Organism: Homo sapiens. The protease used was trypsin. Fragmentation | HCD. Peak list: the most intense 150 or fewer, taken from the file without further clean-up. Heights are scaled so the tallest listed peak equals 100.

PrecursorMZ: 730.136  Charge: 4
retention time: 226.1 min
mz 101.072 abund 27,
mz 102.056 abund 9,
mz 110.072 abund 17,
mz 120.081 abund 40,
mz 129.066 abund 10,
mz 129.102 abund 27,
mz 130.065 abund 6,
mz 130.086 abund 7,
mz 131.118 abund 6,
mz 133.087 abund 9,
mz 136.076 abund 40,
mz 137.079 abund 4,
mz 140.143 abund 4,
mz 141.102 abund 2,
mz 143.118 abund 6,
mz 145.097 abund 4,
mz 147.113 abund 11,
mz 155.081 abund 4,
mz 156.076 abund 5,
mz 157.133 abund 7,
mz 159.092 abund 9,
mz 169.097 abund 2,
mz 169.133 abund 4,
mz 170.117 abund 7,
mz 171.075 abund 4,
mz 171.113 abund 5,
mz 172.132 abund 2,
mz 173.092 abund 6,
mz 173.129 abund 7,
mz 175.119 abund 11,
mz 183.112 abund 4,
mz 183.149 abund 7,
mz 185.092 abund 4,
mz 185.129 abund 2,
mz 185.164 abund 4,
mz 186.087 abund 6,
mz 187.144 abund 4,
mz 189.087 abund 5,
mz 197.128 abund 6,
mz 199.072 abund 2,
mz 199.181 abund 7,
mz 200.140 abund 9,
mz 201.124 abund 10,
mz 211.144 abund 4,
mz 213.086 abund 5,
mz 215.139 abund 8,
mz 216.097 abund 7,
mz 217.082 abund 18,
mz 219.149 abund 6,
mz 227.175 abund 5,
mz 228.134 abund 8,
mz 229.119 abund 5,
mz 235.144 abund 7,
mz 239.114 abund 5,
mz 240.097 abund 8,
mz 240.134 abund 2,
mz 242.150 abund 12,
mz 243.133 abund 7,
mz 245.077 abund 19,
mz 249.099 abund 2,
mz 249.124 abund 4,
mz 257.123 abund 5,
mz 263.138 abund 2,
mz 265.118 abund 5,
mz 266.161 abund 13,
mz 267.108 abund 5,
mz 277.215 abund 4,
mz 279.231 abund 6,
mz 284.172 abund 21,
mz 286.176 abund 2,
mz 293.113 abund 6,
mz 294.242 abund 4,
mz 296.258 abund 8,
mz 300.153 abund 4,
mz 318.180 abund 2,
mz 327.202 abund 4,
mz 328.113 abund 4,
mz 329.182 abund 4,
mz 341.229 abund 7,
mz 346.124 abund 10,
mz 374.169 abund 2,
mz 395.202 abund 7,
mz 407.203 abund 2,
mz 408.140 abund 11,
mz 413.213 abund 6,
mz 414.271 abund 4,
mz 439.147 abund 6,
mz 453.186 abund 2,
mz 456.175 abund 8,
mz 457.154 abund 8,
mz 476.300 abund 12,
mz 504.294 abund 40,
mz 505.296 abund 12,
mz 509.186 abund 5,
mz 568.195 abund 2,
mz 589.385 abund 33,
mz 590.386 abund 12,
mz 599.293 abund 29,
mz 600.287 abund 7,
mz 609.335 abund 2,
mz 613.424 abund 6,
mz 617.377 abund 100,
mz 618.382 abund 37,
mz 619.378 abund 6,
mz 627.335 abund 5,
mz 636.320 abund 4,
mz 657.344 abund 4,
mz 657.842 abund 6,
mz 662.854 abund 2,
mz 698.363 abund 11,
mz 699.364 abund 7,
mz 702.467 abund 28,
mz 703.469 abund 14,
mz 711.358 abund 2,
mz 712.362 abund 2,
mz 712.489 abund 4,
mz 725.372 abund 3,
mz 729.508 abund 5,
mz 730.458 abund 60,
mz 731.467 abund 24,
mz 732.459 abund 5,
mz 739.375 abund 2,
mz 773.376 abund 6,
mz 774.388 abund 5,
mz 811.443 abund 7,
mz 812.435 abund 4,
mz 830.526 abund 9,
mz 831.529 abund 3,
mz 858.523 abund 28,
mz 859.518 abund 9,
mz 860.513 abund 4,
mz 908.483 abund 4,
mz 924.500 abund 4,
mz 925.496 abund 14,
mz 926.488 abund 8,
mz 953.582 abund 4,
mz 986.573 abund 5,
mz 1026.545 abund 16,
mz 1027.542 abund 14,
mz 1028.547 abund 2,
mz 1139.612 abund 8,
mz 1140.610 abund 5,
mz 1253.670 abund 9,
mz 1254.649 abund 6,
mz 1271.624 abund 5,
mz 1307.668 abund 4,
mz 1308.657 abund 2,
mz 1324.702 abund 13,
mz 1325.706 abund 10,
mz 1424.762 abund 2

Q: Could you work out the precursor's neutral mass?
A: Mass (neutral) 2916.515 Da, computed as (m/z − 1.00728) × 4.

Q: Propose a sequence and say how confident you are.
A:
* RLAYLLQQTDEYVANLTNLVWEHK, 0.99

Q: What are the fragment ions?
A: 101.07 -> imm Q, 102.06 -> imm E, 110.07 -> imm H, 129.10 -> y1-H2O, 130.09 -> y1-NH3, 136.08 -> imm Y, 137.08 -> imm Y M+1, 147.11 -> y1, 159.09 -> imm W, 266.16 -> y2-H2O, 284.17 -> y2, 300.15 -> y4(2+), 327.20 -> int NLV, 328.11 -> int TDE-H2O, 329.18 -> int NLT, 341.23 -> b3, 346.12 -> int TDE, 395.20 -> y3-H2O, 408.14 -> int DEY, 413.21 -> y3, 453.19 -> int WEH, 476.30 -> a4, 504.29 -> b4, 505.30 -> b4 M+1, 509.19 -> int TDEY, 589.39 -> a5, 590.39 -> a5 M+1, 599.29 -> y4, 617.38 -> b5, 618.38 -> b5 M+1, 627.34 -> y10(2+), 657.34 -> b11-H2O(2+), 657.84 -> b11-NH3(2+), 662.85 -> y11(2+), 698.36 -> y5, 699.36 -> y5 M+1, 739.38 -> b12-NH3(2+), 811.44 -> y6, 830.53 -> a7, 831.53 -> a7 M+1, 858.52 -> b7, 859.52 -> b7 M+1, 925.50 -> y7, 986.57 -> b8, 1026.55 -> y8, 1027.54 -> y8 M+1, 1028.55 -> y8 M+2, 1139.61 -> y9, 1140.61 -> y9 M+1, 1253.67 -> y10, 1307.67 -> y11-NH3, 1324.70 -> y11, 1325.71 -> y11 M+1

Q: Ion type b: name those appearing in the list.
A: b3, b4, b5, b7 and b8.

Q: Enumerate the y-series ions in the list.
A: y1, y2, y3, y4, y5, y6, y7, y8, y9, y10 and y11.